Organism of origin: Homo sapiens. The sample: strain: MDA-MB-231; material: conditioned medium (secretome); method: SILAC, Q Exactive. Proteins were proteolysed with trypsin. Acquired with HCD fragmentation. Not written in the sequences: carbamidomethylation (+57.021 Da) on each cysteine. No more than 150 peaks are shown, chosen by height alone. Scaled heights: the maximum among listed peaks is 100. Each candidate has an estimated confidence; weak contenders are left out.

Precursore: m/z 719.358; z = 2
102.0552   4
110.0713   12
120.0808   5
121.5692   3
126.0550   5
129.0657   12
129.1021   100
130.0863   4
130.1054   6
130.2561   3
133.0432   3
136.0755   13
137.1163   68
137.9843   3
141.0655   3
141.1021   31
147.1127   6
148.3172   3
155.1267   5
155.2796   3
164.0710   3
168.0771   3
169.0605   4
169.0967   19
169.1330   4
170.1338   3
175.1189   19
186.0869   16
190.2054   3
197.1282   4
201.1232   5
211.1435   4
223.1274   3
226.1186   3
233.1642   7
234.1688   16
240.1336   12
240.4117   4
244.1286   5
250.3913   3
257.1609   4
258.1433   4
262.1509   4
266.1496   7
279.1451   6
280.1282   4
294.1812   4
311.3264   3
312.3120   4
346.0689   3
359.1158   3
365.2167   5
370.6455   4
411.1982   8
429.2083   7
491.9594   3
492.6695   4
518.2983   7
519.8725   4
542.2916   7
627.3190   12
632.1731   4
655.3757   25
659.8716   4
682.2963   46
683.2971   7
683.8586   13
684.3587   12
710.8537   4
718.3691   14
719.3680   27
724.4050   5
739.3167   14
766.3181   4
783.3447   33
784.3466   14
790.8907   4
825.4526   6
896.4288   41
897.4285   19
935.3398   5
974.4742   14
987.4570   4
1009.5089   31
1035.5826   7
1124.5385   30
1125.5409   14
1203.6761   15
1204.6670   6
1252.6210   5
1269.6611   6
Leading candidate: GQKDLLTPCYSR (99%)
PTMs: only the fixed ones
Formula: C61H100N18O20S
Monoisotopic mass: 1436.7082 Da
Peak annotations:
y5+ 682.2963
y7+ 896.4288
y6+ 783.3447
y8+ 1009.5089
y9+ 1124.5385
b6+ 655.3757
y7+ M+1 897.4285
y1+ 175.1189
b2+ 186.0869
y9+ M+1 1125.5409
y6+ M+1 784.3466
imm. Y 136.0755
b4-H2O+ 411.1982
b5+ 542.2916
b4+ 429.2083
y5+ M+1 683.2971
precursor-NH3++ 710.8537
y2+ 262.1509
y6-NH3+ 766.3181
b2-NH3+ 169.0605
imm. C(cam) 133.0432
b2-H2O+ 168.0771